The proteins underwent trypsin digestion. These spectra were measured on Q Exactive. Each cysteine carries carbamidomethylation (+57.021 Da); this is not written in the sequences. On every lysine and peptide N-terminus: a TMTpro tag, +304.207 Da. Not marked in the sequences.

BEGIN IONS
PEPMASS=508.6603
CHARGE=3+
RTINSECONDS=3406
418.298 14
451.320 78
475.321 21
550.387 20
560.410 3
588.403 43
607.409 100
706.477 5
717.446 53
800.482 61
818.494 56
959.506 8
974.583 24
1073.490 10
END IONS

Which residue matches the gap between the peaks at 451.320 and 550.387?
Here the gap is 99.067, a match for valine (V) with its residue mass of 99.068.

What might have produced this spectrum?
IGLETVGVK
Reliability: 0.99

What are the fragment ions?
- 451.320: y1
- 550.387: y2
- 607.409: y3
- 706.477: y4
- 418.298: b1
- 475.321: b2
- 588.403: b3
- 717.446: b4
- 818.494: b5
- 974.583: b7
- 800.482: b5-H2O
- 560.410: a3

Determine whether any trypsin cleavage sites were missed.
No site was missed.

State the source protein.
Thioredoxin reductase 1, cytoplasmic (TXNRD1, Q16881), residues 450 to 458.